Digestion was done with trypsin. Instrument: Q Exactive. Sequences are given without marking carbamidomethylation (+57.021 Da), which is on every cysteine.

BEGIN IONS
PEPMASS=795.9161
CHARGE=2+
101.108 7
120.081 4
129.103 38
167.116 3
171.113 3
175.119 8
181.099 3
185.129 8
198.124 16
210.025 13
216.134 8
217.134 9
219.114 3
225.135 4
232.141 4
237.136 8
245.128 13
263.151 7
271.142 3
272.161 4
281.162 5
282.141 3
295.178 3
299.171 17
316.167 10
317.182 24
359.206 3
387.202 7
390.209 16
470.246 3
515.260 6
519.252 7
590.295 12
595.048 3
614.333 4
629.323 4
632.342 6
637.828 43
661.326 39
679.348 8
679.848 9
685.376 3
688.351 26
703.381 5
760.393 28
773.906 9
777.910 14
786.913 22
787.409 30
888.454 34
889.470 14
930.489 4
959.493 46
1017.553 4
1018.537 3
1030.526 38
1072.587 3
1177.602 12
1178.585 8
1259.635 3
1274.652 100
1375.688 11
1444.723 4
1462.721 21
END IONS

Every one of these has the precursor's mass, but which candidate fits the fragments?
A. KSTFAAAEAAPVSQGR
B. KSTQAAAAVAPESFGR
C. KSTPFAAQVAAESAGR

KSTPFAAQVAAESAGR, labeled C. b and y ions with a match: 9 for A, 9 for B and 21 for C.

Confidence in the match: secure
Ions assigned: 101.11 (a1); 120.08 (imm(F)); 171.11 (int. VA); 175.12 (y1); 198.12 (b2-H2O); 216.13 (b2); 217.13 (int. PF-CO); 219.11 (int. FA); 232.14 (y2); 245.13 (int. PF); 271.14 (int. AAQ); 299.17 (b3-H2O); 316.17 (int. PFA); 317.18 (b3); 387.20 (int. PFAA); 390.21 (y4); 515.26 (int. PFAAQ); 519.25 (y5); 590.30 (y6); 614.33 (b6-H2O); 629.32 (y13-NH3(2+)); 632.34 (b6); 637.83 (y13(2+)); 661.33 (y7); 679.35 (y14-H2O(2+)); 679.85 (y14-NH3(2+)); 685.38 (b7-H2O); 688.35 (y14(2+)); 703.38 (b7); 760.39 (y8); 786.91 (parent-H2O(2+)); 787.41 (parent-NH3(2+)); 888.45 (y9); 959.49 (y10); 1030.53 (y11); 1072.59 (b11); 1177.60 (y12); 1274.65 (y13); 1375.69 (y14); 1444.72 (y15-H2O); 1462.72 (y15)